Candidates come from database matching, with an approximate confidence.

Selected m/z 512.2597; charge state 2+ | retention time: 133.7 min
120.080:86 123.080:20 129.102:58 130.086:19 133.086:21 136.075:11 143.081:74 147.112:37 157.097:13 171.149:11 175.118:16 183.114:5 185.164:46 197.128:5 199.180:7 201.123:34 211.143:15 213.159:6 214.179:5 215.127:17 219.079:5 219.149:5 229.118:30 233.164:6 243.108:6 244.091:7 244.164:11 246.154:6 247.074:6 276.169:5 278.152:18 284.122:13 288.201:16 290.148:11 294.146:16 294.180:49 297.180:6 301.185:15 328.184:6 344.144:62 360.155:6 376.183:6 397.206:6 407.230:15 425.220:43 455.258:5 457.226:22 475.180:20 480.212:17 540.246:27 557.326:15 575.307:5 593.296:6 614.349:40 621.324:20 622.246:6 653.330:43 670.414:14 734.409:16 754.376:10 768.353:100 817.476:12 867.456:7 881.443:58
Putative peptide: [Carbamyl]-VIDLDMFK [very high, 99%]
Modified residues: carbamylation on the N-terminus
Monoisotopic mass: 1022.5107 Da
Precursor error: -5.7 ppm
Share of listed intensity explained: 59%
Cleavages seen: 7 of 7
Protein: Prolyl endopeptidase-like (PREPL, Q4J6C6)
Taxon: Homo sapiens
Observed mass: 1022.505 Da
Order not shown by the fragments: none
Peak labels: 120.080 is immonium F, 129.102 is y1-H2O, 130.086 is y1-NH3, 143.081 is b1, 147.112 is y1, 201.123 is int. ID-CO, 219.079 is int. DM-CO, 229.118 is int. ID, 247.074 is int. DM, 276.169 is y2-H2O, 294.180 is y2, 344.144 is int. DLD, 360.155 is int. LDM, 425.220 is y3, 457.226 is int. IDLD, 475.180 is int. DLDM, 540.246 is y4, 653.330 is y5, 768.353 is y6, 881.443 is y7

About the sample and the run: The specimen is from Homo sapiens. Conditions of this sample: run type: fraction series; strain: HEK293; material: cells; dose: 1 mg peptide; fraction: 01. The peptides result from digestion with trypsin. Fragmentation was carried out by HCD.